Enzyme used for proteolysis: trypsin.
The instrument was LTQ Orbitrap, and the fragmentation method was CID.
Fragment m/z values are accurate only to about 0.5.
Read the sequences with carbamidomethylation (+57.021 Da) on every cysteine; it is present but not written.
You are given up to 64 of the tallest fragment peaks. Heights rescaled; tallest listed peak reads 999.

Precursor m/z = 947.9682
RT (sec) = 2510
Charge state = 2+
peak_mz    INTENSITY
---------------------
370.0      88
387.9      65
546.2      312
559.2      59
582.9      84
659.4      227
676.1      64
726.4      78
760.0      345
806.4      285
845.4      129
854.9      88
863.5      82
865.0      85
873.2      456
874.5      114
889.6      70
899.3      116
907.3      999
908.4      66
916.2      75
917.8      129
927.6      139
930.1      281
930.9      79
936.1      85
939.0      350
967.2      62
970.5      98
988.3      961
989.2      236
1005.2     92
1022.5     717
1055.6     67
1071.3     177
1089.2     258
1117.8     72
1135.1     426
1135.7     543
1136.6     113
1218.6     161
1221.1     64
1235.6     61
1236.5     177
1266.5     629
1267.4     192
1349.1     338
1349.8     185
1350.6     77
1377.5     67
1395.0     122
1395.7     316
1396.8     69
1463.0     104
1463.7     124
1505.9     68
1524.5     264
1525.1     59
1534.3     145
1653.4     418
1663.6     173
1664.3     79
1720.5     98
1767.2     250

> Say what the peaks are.
y8 at 907.3, b8 at 988.3, y9 at 1022.5, y11 at 1266.5, y10 at 1135.7, b7 at 873.2, y14 at 1653.4, precursor-H2O^2 at 939.0, b6 at 760.0, y12 at 1395.7, y5 at 546.2, y7 at 806.4, y13 at 1524.5, b9 at 1089.2, b8 13C at 989.2, y6 at 659.4, y11 13C at 1267.4, b11 at 1349.8, b9-H2O at 1071.3, b10 at 1236.5, b14 at 1663.6, b10-H2O at 1218.6, a7 at 845.4, b12 at 1463.7, y10 13C at 1136.6, b8-H2O at 970.5, b15 at 1720.5, y9-NH3 at 1005.2, b11 13C at 1350.6, y12 13C at 1396.8, y12-H2O at 1377.5, y8 13C at 908.4, y10-H2O^2 at 559.2

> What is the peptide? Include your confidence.
KIEEEMLDTFINAEGR (99%)

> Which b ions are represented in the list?
b6, b7, b8, b9, b10, b11, b12, b14 and b15.

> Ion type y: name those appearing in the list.
y5, y6, y7, y8, y9, y10, y11, y12, y13 and y14.